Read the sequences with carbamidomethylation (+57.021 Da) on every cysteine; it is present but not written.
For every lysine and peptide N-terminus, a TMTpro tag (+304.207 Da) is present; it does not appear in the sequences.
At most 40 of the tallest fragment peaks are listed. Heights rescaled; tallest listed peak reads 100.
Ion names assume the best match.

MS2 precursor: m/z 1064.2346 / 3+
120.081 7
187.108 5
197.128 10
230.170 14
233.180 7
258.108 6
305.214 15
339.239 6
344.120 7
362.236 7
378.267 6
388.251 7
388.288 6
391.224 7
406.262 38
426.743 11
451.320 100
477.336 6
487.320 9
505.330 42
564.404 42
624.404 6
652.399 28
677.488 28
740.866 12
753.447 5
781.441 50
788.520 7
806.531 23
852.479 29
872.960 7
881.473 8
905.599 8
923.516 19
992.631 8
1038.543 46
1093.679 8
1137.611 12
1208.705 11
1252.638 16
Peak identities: [(451.320, "y(1)"), (564.404, "y(2)"), (677.488, "y(3)"), (806.531, "y(4)"), (905.599, "y(5)"), (992.631, "y(6)"), (1093.679, "y(7)"), (1208.705, "y(8)"), (406.262, "b(1)"), (505.330, "b(2)"), (652.399, "b(3)"), (781.441, "b(4)"), (852.479, "b(5)"), (923.516, "b(6)"), (1038.543, "b(7)"), (1137.611, "b(8)"), (1252.638, "b(9)"), (788.520, "y(4)-H2O"), (487.320, "b(2)-H2O"), (378.267, "a(1)"), (477.336, "a(2)"), (624.404, "a(3)"), (753.447, "a(4)"), (187.108, "internal-SV"), (258.108, "internal-AAD"), (344.120, "internal-DGNG"), (120.081, "imm. F"), (305.214, "cleaved tag")]
Match: TVFEAADVDGNGIM(+15.99)LEDTSVELIK
Assignment confidence: 0.90
Modified residues: oxidation on M14; Elemental formula: C127[13C]14H230N28[15N]4O48S; Calculated mass: 3189.6612 Da; Precursor error: +6.5 ppm; Backbone bonds with an ion: 17 of 23; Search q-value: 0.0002; Protein match: Inactive phospholipase C-like protein 1 (Plcl1, Q62688); Species: Rattus norvegicus; Observed mass: 3189.682 Da

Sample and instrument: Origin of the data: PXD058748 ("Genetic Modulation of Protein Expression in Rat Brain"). Organism: Rattus norvegicus. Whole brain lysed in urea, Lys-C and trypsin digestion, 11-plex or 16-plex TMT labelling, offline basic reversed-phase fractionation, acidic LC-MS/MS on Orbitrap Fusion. The sample: material: whole brain. Proteolytic enzyme: trypsin. Acquisition: HCD on Orbitrap Fusion.